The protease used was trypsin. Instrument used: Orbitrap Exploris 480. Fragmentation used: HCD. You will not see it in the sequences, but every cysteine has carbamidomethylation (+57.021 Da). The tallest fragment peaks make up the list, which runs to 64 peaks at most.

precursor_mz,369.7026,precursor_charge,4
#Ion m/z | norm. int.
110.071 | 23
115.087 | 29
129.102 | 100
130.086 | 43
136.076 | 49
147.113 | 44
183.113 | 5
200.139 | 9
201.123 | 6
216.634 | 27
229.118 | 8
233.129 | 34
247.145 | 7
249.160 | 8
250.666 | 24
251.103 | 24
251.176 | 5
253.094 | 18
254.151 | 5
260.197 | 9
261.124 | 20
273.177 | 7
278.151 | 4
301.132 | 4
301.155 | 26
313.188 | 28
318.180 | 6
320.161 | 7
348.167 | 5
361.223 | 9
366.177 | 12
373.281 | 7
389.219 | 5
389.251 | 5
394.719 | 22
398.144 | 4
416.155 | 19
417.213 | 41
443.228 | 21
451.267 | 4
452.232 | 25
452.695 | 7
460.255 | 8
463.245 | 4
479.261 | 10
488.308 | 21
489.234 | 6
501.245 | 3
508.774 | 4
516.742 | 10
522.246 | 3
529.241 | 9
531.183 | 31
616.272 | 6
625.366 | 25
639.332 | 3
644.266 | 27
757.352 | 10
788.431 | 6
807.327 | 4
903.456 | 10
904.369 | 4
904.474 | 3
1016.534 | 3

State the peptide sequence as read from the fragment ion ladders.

The precursor's neutral mass is 1474.781 Da, given m/z 369.7026 and charge 4+.

y ladder, read from the C-terminal end, beginning with water plus a proton (19.018):
y1 147.113: +128.095 = K
y2 260.197: +113.084 = L/I
y3 373.281: +113.084 = L/I
y4 488.308: +115.027 = D
y5 625.366: +137.058 = H
y6 788.431: +163.065 = Y
y7 903.456: +115.025 = D
y8 1016.534: +113.078 = L/I
The whole peptide (MH+) lies 459.25 above the last y ion, matching a gap, not read here

Starting from a proton (1.007), the b series reads from the N-terminus:
b2 200.139: +199.132 = a gap that may be A + K (this step gives no order)
b4 460.255: +260.116 = a gap that may be L/I + M(+15.99), or P + Y (this step gives no order)

Sequence with mass gaps: [199.132 Da][260.116 Da]LDYHDLLK. Mass does not tell L from I, so L stands for either.

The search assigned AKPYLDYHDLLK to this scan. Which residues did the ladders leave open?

Gap 199.132 -> AK (199.132)
Gap 260.116 -> PY (260.116)
The whole peptide comes to 1474.782 Da, against 1474.781 measured.

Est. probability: 0.99
Interpreted peaks:
- Imm-H, 110.071
- y1-H2O, 129.102
- y1-NH3, 130.086
- Imm-Y, 136.076
- y1, 147.113
- b2-NH3, 183.113
- b2, 200.139
- internal LD-CO, 201.123
- internal LD, 229.118
- internal PY-CO, 233.129
- internal HD, 253.094
- y2, 260.197
- internal PY, 261.124
- internal YH, 301.132
- y5++, 313.188
- internal HDL, 366.177
- y3, 373.281
- internal KPY, 389.219
- y6++, 394.719
- internal DYH, 416.155
- b7-H2O++, 417.213
- b4-NH3, 443.228
- y7++, 452.232
- b4, 460.255
- internal HDLL, 479.261
- y4, 488.308
- internal PYLD, 489.234
- y8++, 508.774
- internal LDYH, 529.241
- internal DYHD, 531.183
- y5, 625.366
- y6, 788.431
- y7, 903.456
- y8, 1016.534